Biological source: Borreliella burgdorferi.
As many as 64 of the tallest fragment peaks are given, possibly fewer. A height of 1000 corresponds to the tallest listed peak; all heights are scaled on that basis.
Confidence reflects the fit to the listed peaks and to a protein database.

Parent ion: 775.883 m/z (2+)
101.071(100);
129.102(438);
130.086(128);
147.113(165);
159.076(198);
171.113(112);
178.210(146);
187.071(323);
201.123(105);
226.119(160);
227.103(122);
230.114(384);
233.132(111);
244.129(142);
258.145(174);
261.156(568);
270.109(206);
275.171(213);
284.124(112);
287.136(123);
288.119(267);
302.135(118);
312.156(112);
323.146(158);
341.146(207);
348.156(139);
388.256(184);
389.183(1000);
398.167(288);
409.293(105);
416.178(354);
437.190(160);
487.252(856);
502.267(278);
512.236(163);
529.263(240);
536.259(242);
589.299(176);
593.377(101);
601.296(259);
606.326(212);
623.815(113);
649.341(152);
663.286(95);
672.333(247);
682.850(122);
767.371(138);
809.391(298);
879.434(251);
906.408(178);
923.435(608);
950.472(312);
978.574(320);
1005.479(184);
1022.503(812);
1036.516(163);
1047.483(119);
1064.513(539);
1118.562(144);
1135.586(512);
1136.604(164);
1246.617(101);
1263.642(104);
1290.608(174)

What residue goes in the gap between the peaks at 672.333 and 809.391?
The peaks are 137.058 apart, matching histidine (H) with residue mass 137.059.

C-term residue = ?
That is lysine (K).

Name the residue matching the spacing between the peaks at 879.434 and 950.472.
For a gap of 71.038, the match is alanine (A), with residue mass 71.037.

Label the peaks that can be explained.
147.113 = y(1) | 261.156 = y(2) | 487.252 = y(4) | 601.296 = y(5) | 672.333 = y(6) | 809.391 = y(7) | 923.435 = y(8) | 1022.503 = y(9) | 1135.586 = y(10) | 1263.642 = y(11) | 682.850 = y(12)++ | 187.071 = b(2) | 288.119 = b(3) | 416.178 = b(4) | 529.263 = b(5) | 879.434 = b(8) | 950.472 = b(9) | 1064.513 = b(10) | 1290.608 = b(12) | 129.102 = y(1)-H2O | 130.086 = y(1)-NH3 | 244.129 = y(2)-NH3 | 906.408 = y(8)-NH3 | 1005.479 = y(9)-NH3 | 1118.562 = y(10)-NH3 | 1246.617 = y(11)-NH3 | 623.815 = y(11)-NH3++ | 270.109 = b(3)-H2O | 398.167 = b(4)-H2O | 512.236 = b(5)-NH3 | 1047.483 = b(10)-NH3 | 159.076 = a(2) | 1036.516 = a(10) | 767.371 = parent-NH3++ | 227.103 = int(PE) | 230.114 = int(TQ) | 323.146 = int(NHA) | 341.146 = int(NPE) | 437.190 = int(NHAN) | 101.071 = immonium Q | 1136.604 = y(10) isotope

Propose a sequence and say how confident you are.
N(deam)ATQIVNHANPENK (confidence 0.99)

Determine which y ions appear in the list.
y1, y2, y4, y5, y6, y7, y8, y9, y10, y11 and y12.

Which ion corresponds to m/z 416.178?
The ion observed at m/z 416.178 is b(4). It represents the first 4 residues (NATQ), charge 1+.

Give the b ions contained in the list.
b2, b3, b4, b5, b8, b9, b10 and b12.